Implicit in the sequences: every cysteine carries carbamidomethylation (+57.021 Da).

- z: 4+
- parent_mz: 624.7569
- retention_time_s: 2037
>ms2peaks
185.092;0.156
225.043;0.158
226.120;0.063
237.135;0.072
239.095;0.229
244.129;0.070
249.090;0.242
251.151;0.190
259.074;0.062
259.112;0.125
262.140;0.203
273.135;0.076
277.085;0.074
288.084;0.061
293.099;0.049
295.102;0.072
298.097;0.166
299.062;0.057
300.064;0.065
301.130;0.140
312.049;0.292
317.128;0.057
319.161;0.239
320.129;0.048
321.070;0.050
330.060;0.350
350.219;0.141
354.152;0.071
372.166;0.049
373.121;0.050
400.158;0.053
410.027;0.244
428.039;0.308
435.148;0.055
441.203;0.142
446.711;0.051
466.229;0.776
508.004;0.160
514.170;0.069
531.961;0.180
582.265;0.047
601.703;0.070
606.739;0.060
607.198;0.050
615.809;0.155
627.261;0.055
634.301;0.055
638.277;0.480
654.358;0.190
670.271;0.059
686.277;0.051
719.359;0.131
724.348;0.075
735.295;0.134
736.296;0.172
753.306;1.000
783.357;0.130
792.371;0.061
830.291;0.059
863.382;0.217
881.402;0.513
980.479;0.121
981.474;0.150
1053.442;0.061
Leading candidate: M[Oxidation]ECCGVCHTDLHVKN[Deamidated]GDFGDK - 99%
Modified residues: oxidation on M1 and deamidation on N15
Error: +0.4 ppm
Share of listed intensity explained: 53%
Measured neutral mass: 2494.998 Da
Stretches of unproven order: M1-E2, C3-C7, H8-D10, L11-V13, G16-D17, D20-K21
Peak assignments: y2 262.140, y3 319.161, y4 466.229, y6 638.277, y7 753.306, y8 881.402, y8++ 441.203, y11++ 615.809, y14++ 792.371, b2 277.085, y2-H2O 244.129, y7-H2O 735.295, y8-H2O 863.382, b2-H2O 259.074, a2 249.090, internal HV 237.135, internal LH 251.151, internal N[Deamidated]GD 288.084, internal CH 298.097, internal CGV 317.128, internal CC 321.070, internal LHV 350.219, internal N[Deamidated]GDF 435.148, internal CHTD 514.170

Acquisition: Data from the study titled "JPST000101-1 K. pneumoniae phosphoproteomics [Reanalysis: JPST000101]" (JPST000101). Sampled organism(s): Klebsiella pneumoniae. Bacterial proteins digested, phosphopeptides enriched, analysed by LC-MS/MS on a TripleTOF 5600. Recorded for this sample: extract: phosphopeptide enrichment. Cleavage enzyme: trypsin. Acquisition was done on TripleTOF 5600.